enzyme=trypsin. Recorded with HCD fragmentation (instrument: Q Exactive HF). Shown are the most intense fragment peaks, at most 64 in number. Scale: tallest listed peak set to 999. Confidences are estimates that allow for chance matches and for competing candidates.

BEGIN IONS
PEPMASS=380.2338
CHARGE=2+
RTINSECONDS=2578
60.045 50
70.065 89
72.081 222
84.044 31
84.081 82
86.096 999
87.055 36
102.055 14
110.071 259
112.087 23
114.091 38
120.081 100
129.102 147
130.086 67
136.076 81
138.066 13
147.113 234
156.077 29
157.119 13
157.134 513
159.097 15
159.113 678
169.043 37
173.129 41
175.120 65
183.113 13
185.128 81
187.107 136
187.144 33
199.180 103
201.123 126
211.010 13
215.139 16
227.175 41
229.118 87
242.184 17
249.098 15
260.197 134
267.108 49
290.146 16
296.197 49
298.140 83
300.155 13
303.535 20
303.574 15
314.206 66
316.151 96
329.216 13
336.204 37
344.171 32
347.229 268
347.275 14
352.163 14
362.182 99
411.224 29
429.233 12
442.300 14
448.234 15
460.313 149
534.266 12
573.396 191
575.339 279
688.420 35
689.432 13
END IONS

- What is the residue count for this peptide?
  Number of residues: 7.

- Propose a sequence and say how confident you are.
  ALDLSLK
Assignment confidence: secure
Could also be: none

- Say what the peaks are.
  60.045 (immonium S); 84.081 (immonium K-NH3); 86.096 (immonium L/I); 129.102 (y1-H2O); 130.086 (y1-NH3); 147.113 (y1); 157.134 (a2); 173.129 (internal LS-CO); 183.113 (internal LS-H2O); 185.128 (b2); 201.123 (internal LS); 229.118 (internal LD); 242.184 (y2-H2O); 260.197 (y2); 296.197 (internal LSL-H2O); 298.140 (internal DLS-H2O); 300.155 (b3); 314.206 (internal LSL); 316.151 (internal DLS); 329.216 (y3-H2O); 336.204 (y6-NH3^2+); 347.229 (y3); 429.233 (internal LDLS); 442.300 (y4-H2O); 460.313 (y4); 575.339 (y5); 688.420 (y6)

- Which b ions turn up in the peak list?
  b2 and b3.

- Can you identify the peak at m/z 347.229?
  The ion y3 accounts for m/z 347.229: the last 3 residues (SLK), charge 1+.

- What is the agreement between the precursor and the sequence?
  Calc. m/z 380.2342, error -1.0 ppm.